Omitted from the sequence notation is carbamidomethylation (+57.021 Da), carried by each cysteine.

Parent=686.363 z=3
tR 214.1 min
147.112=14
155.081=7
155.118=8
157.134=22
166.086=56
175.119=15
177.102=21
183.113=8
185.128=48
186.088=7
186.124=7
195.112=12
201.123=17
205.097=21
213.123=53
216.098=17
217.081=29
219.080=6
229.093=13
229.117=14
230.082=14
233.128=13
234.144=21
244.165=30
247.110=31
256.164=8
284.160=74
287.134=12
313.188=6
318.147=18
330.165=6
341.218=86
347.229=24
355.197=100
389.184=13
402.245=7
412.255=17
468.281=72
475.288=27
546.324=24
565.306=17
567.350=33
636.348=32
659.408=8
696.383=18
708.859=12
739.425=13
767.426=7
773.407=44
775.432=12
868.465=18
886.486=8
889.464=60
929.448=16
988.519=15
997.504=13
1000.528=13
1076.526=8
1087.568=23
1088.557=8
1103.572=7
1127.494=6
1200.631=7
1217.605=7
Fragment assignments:
- y1, 147.112
- b2, 217.081
- y2, 244.165
- y3, 341.218
- y4, 412.255
- y7, 739.425
- y8, 868.465
- b8, 929.448
- b9, 1076.526
Best match: TDVNKIEEFLEDVLAPPK, 0.99
Modified residues: none
Elemental formula: C93H149N21O31
Monoisotopic mass: 2056.0728 Da
Explained intensity: 16%
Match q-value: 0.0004
Source protein: Chloride intracellular channel protein (CLIC4, H0YSA5)
Location: 86-103
Species: Taeniopygia guttata

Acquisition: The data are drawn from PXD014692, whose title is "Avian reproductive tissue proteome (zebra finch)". The sample was taken from Taeniopygia guttata. The study characterises the germline-restricted chromosome (GRC) of the zebra finch and tests whether GRC-linked gene paralogs are translated. Testes from seven males and ovaries from two females were analysed by gel-fractionated shotgun proteomics, searching for peptides specific to GRC-linked versus autosomal paralogs. The sample: run type: fraction series; extract: RIPA buffer protein extract, SDS-PAGE in-gel tryptic digest. Proteins were subjected to digestion with trypsin. Fragment spectra were generated by HCD and measured on Q Exactive.